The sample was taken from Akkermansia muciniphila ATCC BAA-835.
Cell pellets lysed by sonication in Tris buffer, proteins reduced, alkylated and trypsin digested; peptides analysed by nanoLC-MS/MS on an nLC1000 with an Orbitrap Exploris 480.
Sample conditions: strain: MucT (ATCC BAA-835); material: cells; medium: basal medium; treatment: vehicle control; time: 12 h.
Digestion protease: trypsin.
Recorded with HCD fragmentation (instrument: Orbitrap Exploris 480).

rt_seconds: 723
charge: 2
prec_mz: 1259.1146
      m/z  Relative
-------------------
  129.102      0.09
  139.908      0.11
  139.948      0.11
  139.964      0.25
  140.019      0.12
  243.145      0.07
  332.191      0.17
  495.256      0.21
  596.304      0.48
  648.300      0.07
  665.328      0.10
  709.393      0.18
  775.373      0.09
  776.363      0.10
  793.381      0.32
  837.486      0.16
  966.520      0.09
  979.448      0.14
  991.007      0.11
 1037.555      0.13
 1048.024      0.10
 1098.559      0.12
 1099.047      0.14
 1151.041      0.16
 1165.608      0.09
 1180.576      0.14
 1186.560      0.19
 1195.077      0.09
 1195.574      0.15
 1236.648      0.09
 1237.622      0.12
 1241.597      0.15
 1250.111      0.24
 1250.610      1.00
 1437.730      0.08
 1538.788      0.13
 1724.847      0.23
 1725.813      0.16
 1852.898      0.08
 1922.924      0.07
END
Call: ASYTNKQGETSNAQAEKITYNAK
Probability: 0.99
Precursor mass error: +0.1 ppm | Explained intensity: 70% | Backbone bonds with an ion: 16 of 22 | Source protein: Organic solvent tolerance-like N-terminal domain-containing protein (Amuc_0678, B2UPY0) | Measured neutral mass: 2516.215 Da
Matched peaks:
129.102 y1-18
243.145 internal-NK
332.191 y3
495.256 y4
596.304 y5
648.300 b6-17
665.328 b6
709.393 y6
775.373 b7-18
776.363 b15^2+
793.381 b7
837.486 y7
966.520 y8
979.448 b9
991.007 y18^2+
1037.555 y9
1048.024 y19^2+
1098.559 y20^2+
1165.608 y10
1236.648 y11
1250.111 precursor-18^2+
1250.610 precursor-17^2+
1437.730 y13
1538.788 y14
1724.847 y16
1852.898 y17